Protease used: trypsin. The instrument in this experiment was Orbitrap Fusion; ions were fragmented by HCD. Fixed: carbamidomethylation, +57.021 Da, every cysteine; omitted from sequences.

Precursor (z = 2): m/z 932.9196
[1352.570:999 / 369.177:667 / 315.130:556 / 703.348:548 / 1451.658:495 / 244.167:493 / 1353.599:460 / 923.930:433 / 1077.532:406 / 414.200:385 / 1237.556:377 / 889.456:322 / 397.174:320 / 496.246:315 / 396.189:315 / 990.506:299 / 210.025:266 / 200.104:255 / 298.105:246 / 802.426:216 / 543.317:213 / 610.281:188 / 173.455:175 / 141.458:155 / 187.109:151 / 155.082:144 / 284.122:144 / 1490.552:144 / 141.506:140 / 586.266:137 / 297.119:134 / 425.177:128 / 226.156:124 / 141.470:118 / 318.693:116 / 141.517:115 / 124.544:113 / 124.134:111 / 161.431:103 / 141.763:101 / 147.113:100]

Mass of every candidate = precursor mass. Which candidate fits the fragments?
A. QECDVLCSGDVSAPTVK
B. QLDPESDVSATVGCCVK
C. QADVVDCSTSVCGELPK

Candidate C, QADVVDCSTSVCGELPK. Ion types: b and y; matched: 1 for A, 1 for B and 14 for C.

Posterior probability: 90%
Fragment annotation: [(1352.570, "y12"), (315.130, "b3"), (703.348, "y6"), (1451.658, "y13"), (244.167, "y2"), (923.930, "parent-H2O++"), (1077.532, "y10"), (414.200, "b4"), (1237.556, "y11"), (889.456, "y8"), (397.174, "b4-NH3"), (496.246, "b5-NH3"), (396.189, "b4-H2O"), (990.506, "y9"), (200.104, "b2"), (298.105, "b3-NH3"), (802.426, "y7"), (543.317, "y5"), (610.281, "b6-H2O"), (187.109, "internal SV"), (297.119, "b3-H2O"), (226.156, "y2-H2O"), (147.113, "y1")]